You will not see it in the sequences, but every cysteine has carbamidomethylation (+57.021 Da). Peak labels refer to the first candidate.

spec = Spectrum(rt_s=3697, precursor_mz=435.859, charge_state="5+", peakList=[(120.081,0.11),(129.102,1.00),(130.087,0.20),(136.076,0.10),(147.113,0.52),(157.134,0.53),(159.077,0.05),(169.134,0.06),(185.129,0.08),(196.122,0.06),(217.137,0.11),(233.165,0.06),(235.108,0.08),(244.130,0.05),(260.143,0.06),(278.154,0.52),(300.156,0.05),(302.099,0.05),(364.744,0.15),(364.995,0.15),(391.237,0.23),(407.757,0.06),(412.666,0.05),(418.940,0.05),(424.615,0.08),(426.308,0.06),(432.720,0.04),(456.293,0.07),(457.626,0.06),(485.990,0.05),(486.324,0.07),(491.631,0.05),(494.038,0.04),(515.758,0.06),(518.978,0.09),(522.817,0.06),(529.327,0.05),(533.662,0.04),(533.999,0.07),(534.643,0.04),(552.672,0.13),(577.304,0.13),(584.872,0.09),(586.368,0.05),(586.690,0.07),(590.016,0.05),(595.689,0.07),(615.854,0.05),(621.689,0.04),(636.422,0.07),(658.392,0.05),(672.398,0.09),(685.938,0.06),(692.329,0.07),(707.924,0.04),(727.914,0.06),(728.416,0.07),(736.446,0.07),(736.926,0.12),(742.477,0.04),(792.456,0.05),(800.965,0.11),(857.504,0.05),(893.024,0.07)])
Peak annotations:
* 147.113 = y1
* 278.154 = y2
* 391.237 = y3
* 196.122 = y3²⁺
* 577.304 = y5
* 692.329 = y6
* 621.689 = y16³⁺
* 185.129 = b2
* 426.308 = b4
* 685.938 = b12²⁺
* 457.626 = b12³⁺
* 742.477 = b13²⁺
* 533.662 = b14³⁺
* 552.672 = b15³⁺
* 893.024 = b16²⁺
* 595.689 = b16³⁺
* 129.102 = y1-H2O
* 130.087 = y1-NH3
* 260.143 = y2-H2O
* 233.165 = b5-H2O²⁺
* 157.134 = a2
* 300.156 = internal-GEI
* 302.099 = internal-DGE
* 120.081 = imm(F)
* 533.999 = b14³⁺ isotope
Peptide: ALKIGRQTKVKFIDGEIMK
Assignment confidence: secure
Mods: none; Theoretical neutral mass: 2174.2609 Da; Cleavages seen: 10 of 18; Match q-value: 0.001; Taxon: Trichoplusia ni; Termini: one end was not made by the enzyme; Order not fixed by the main ion series: A1-L2, G5-F12

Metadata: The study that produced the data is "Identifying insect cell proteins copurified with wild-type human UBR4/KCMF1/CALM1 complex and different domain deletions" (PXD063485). The sample analysed here came from Trichoplusia ni. Sample conditions: strain: High Five cells; material: purified recombinant human UBR4/KCMF1/CALM1 complex with copurified insect proteins; extract: HisTrap affinity and size-exclusion purification. The proteins had been digested by Asp-N. Instrument: Orbitrap Exploris 480; fragmentation: HCD.